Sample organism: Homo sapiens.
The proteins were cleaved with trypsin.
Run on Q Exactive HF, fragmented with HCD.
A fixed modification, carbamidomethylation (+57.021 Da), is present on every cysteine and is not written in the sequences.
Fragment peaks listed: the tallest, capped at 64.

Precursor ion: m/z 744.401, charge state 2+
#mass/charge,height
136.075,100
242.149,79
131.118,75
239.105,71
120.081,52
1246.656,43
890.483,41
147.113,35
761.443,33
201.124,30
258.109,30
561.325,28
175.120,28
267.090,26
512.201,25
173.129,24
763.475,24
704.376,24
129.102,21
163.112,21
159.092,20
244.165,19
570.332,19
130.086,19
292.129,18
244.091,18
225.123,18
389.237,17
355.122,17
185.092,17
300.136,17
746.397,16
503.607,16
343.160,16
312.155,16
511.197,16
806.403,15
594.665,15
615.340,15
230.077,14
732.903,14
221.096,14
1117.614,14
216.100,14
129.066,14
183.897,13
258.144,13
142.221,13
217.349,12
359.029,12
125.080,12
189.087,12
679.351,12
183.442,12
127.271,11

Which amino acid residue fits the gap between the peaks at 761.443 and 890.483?
The gap comes to 129.040. The residue that fits is glutamate (E), residue mass 129.043.

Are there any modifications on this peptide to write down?
None to report.

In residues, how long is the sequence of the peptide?
Length: 13 residues.

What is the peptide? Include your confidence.
LQENLESLTALEK
Certainty: firm, 99%
Next best: none in contention

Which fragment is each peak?
129.102	y1-H2O
130.086	y1-NH3
147.113	y1
225.123	b2-NH3
242.149	b2
258.144	y2-H2O
389.237	y3
561.325	y5
679.351	y12-NH3^2
761.443	y7
890.483	y8
1117.614	y10
1246.656	y11

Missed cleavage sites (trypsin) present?
Count: 0.

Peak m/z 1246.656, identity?
You are looking at y11 at m/z 1246.656, which corresponds to the last 11 residues (ENLESLTALEK), charge 1+.

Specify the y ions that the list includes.
y1, y3, y5, y7, y8, y10 and y11.

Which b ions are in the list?
b2.